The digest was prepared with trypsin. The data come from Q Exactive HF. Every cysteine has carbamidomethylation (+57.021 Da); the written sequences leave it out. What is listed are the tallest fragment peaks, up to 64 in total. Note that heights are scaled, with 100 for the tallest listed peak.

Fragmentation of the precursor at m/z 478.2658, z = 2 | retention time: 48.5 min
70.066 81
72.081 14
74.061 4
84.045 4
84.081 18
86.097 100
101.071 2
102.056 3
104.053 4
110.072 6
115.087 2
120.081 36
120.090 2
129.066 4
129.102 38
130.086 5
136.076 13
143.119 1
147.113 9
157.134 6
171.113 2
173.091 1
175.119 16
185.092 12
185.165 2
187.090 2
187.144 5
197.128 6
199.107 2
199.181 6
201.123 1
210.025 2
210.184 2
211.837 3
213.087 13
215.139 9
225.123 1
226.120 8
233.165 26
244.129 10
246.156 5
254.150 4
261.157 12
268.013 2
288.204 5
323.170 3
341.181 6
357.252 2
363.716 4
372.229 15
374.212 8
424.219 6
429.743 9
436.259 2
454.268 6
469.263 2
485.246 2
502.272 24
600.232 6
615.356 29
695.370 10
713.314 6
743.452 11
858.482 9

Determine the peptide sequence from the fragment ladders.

Precursor at m/z 478.2658 and 2+, hence neutral mass 954.517 Da.

y series read C-terminus first; origin at water plus a proton (19.018):
y1 175.119: +156.101 = R
y2 246.156: +71.037 = A
y3 374.212: +128.056 = Q
y4 502.272: +128.060 = Q
y5 615.356: +113.084 = L/I
y6 743.452: +128.096 = K
y7 858.482: +115.030 = D
The last y ion falls 97.04 short of MH+, which corresponds to P

From the N-terminus, the b series, with one proton (1.007) as its origin:
b2 213.087: +212.080 = possibly D + P
b3 341.181: +128.094 = K
b4 454.268: +113.087 = L/I

The peptide that matches is PDKLQQAR, with a calculated mass of 954.525 Da. Caveat: nothing in these steps tells L from I.

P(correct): 0.90
What each peak is:
* 70.066 = P immonium
* 84.045 = Q-NH3 immonium
* 84.081 = K-NH3 immonium
* 86.097 = L/I immonium
* 101.071 = Q immonium
* 175.119 = y1+
* 185.092 = a2+
* 213.087 = b2+
* 244.129 = internal DK
* 246.156 = y2+
* 323.170 = b3-H2O+
* 341.181 = b3+
* 363.716 = y6-NH3++
* 372.229 = y6++
* 374.212 = y3+
* 429.743 = y7++
* 436.259 = b4-H2O+
* 454.268 = b4+
* 469.263 = p-H2O++
* 485.246 = y4-NH3+
* 502.272 = y4+
* 615.356 = y5+
* 743.452 = y6+
* 858.482 = y7+